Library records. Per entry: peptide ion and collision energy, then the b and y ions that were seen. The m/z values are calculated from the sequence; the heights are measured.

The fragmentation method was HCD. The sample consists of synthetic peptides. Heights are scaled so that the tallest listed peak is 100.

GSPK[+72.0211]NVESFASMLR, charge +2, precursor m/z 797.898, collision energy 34
{145.06, 2} (b2)
{175.12, 21} (y1)
{242.11, 2} (b3)
{288.20, 6} (y2)
{419.24, 4} (y3)
{442.23, 7} (b4)
{506.28, 11} (y4)
{556.27, 2} (b5)
{577.31, 13} (y5)
{655.34, 3} (b6)
{677.35, 3} (y11(2+))
{724.38, 15} (y6)
{725.87, 42} (y12(2+))
{811.41, 47} (y7)
{940.46, 85} (y8)
{1039.52, 42} (y9)
{1153.57, 100} (y10)
{1353.68, 23} (y11)
{1450.74, 6} (y12)

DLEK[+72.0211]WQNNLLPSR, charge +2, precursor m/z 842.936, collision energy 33
{175.12, 11} (y1)
{229.12, 12} (b2)
{262.15, 3} (y2)
{358.16, 9} (b3)
{359.20, 100} (y3)
{472.29, 20} (y4)
{558.28, 10} (b4)
{585.37, 7} (y5)
{699.41, 6} (y6)
{744.36, 5} (b5)
{813.46, 19} (y7)
{872.41, 2} (b6)
{941.52, 31} (y8)
{986.46, 1} (b7)
{1100.50, 1} (b8)
{1127.60, 47} (y9)
{1213.58, 4} (b9)
{1326.67, 1} (b10)
{1327.71, 10} (y10)
{1423.72, 1} (b11)
{1456.75, 3} (y11)

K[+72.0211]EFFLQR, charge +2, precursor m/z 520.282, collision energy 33
{175.12, 15} (y1)
{303.18, 13} (y2)
{330.17, 22} (b2)
{355.70, 1} (y5(2+))
{416.26, 16} (y3)
{477.23, 12} (b3)
{563.33, 30} (y4)
{624.30, 1} (b4)
{710.40, 100} (y5)
{737.39, 1} (b5)
{839.44, 48} (y6)
{865.45, 1} (b6)

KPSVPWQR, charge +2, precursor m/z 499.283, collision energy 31
{175.12, 23} (y1)
{226.15, 25} (b2)
{293.66, 3} (y4(2+))
{303.18, 2} (y2)
{313.19, 4} (b3)
{343.19, 1} (y5(2+))
{348.20, 1} (b6(2+))
{412.23, 1} (b7(2+))
{412.26, 7} (b4)
{435.24, 27} (y7(2+))
{489.26, 2} (y3)
{509.31, 1} (b5)
{586.31, 59} (y4)
{685.38, 14} (y5)
{695.39, 1} (b6)
{772.41, 47} (y6)
{823.45, 1} (b7)
{869.46, 100} (y7)

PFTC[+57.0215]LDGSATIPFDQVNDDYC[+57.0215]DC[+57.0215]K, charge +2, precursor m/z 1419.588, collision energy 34
{147.11, 5} (y1)
{245.13, 55} (b2)
{307.14, 100} (y2)
{346.18, 67} (b3)
{422.17, 35} (y3)
{506.21, 44} (b4)
{582.20, 54} (y4)
{619.29, 33} (b5)
{734.32, 81} (b6)
{745.26, 61} (y5)
{791.34, 10} (b7)
{860.29, 44} (y6)
{878.37, 20} (b8)
{949.41, 18} (b9)
{975.32, 34} (y7)
{1050.46, 14} (b10)
{1089.36, 67} (y8)
{1163.54, 5} (b11)
{1188.43, 20} (y9)
{1316.49, 11} (y10)
{1431.52, 14} (y11)
{1578.58, 5} (y12)
{1675.64, 65} (y13)